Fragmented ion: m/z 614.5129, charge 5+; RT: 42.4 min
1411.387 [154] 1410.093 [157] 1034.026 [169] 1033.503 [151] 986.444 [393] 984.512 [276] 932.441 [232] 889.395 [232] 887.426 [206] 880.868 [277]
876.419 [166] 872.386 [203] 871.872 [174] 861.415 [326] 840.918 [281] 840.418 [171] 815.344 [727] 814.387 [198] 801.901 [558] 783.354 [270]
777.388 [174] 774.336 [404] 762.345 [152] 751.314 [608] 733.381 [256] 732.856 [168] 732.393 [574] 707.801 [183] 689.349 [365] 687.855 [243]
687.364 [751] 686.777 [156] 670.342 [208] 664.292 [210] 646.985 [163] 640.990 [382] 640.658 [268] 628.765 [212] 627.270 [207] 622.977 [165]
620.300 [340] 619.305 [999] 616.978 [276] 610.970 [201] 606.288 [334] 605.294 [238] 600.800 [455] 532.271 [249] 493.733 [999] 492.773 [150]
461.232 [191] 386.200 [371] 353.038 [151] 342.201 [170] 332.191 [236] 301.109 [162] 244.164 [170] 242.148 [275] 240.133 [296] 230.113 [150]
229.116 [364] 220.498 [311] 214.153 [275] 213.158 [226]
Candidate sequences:
  EKQPPPPAHRGPADSLSTAAGAAELSAEGAGK, probability 0.90
Intensity explained: 21% | Cleavages seen: 10 of 31 | Protein's organism: Homo sapiens | Order not fixed by the main ion series: E1-Q3, P4-T18, G29-K32
Fragment assignments:
  240.133 b2-H2O
  332.191 y4
  386.200 b3
  461.232 y5
  532.271 y6
  619.305 y7
  622.977 b18 3+
  670.342 b20 3+
  689.349 b21 3+
  732.393 y8
  861.415 y9

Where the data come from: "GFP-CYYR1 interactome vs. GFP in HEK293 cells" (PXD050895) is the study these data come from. The material is from Homo sapiens. Experimental condition: strain: HEK293; material: cell lysate; extract: GFP-Trap affinity pull-down. Enzyme used for proteolysis: trypsin. Acquisition details: instrument Q Exactive HF-X, fragmentation HCD.